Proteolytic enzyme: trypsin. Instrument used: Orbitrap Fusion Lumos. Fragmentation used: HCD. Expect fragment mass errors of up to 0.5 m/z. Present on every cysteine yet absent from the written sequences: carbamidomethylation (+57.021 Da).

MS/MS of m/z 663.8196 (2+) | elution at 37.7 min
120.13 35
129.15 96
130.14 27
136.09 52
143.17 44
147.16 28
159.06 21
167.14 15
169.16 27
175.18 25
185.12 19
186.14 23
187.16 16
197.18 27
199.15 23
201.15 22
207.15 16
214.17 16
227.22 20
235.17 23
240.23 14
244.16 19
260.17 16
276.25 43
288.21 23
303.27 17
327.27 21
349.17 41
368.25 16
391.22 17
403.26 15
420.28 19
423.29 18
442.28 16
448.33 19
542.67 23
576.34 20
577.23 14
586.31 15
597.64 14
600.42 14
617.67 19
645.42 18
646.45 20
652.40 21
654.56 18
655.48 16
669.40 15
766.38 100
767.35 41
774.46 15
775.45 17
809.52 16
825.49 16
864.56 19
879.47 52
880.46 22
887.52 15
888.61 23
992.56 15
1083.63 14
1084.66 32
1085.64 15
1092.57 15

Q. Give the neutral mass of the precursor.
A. The neutral mass is 1325.625 Da, from (m/z − 1.00728) × 2.

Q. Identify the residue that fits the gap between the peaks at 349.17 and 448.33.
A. Between the peaks lies a gap of 99.16, matching valine (V), for which the residue mass is 99.07.

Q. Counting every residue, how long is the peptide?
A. Length: 11 residues.

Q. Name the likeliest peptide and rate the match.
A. YANVLPYDDTR (0.99)

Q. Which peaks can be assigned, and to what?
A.
| m/z | ion |
|---|---|
| 175.18 | y1 |
| 276.25 | y2 |
| 391.22 | y3 |
| 669.40 | y5 |
| 766.38 | y6 |
| 879.47 | y7 |
| 1092.57 | y9 |
| 235.17 | b2 |
| 349.17 | b3 |
| 448.33 | b4 |
| 207.15 | a2 |
| 420.28 | a4 |
| 767.35 | y6 M+1 |
| 880.46 | y7 M+1 |

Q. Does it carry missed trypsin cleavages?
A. Missed cleavages: none.

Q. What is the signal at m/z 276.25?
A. Identity of m/z 276.25: y2 - the last 2 residues (TR), charge 1+.